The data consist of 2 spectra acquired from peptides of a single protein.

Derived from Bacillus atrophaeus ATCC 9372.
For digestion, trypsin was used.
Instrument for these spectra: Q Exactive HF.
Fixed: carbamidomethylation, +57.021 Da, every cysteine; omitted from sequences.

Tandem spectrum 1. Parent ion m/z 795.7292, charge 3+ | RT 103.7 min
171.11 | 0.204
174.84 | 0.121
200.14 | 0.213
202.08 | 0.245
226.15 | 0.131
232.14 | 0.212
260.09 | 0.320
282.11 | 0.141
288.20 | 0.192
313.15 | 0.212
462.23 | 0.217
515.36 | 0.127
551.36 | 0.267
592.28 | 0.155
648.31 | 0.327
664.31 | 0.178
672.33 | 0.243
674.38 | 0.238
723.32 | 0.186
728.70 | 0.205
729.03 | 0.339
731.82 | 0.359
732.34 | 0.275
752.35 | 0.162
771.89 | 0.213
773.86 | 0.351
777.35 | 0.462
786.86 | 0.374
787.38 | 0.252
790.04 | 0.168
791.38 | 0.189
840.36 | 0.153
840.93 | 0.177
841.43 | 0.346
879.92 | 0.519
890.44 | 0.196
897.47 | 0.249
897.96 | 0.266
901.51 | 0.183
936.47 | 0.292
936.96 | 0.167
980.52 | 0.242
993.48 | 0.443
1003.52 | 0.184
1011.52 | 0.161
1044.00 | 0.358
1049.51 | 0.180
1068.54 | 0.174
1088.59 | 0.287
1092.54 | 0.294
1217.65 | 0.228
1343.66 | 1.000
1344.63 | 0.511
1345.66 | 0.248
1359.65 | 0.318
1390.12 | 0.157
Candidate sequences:
* SNPTNLSEAKPQDLIEWTEGR (prob. 0.99)
Annotation: 232.14 y2 +GR | 462.23 y4 +TE | 648.31 y5 +W | 777.35 y6 +E | 890.44 y7 +I | 1003.52 y8 +L | 1343.66 y11 +PQD | 672.33 y11²⁺ | 771.89 y13²⁺ +AK | 879.92 y15²⁺ +SE | 936.47 y16²⁺ +L | 993.48 y17²⁺ +N | 1044.00 y18²⁺ +T | 1092.54 y19²⁺ +P | 728.70 y19³⁺ | 202.08 b2 +SN | 282.11 b3-NH3 | 1068.54 b19-H2O²⁺ | 790.04 precursor-NH3³⁺ | 313.15 NPT internal | 729.03 y19³⁺ iso1

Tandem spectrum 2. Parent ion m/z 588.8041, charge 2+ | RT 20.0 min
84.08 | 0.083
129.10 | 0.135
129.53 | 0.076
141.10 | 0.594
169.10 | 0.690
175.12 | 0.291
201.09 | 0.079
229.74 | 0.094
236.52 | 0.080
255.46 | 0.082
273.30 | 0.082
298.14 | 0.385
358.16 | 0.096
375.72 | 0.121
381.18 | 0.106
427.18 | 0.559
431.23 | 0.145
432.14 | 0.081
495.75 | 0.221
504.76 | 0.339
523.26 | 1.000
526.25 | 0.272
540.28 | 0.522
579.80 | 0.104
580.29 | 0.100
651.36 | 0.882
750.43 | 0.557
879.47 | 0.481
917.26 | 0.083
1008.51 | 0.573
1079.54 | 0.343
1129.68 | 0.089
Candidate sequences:
* PAEEVKGYQR (prob. 0.99)
Annotation: 175.12 y1 +R | 523.26 y4 +GYQ | 651.36 y5 +K | 750.43 y6 +V | 375.72 y6²⁺ | 879.47 y7 +E | 1008.51 y8 +E | 504.76 y8²⁺ | 1079.54 y9 +A | 540.28 y9²⁺ | 169.10 b2 +PA | 298.14 b3 +E | 427.18 b4 +E | 526.25 b5 +V | 431.23 y7-H2O²⁺ | 495.75 y8-H2O²⁺ | 141.10 a2 | 579.80 precursor-H2O²⁺ | 580.29 precursor-NH3²⁺ | 201.09 AE internal | 358.16 EEV internal | 84.08 imm. K-NH3

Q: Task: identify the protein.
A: Malate dehydrogenase (BATR1942_12745, A0ABM5M063).

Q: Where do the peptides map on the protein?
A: PAEEVKGYQR (361-370), SNPTNLSEAKPQDLIEWTEGR (422-442).

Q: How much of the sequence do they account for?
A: 5% (31 of 566 residues).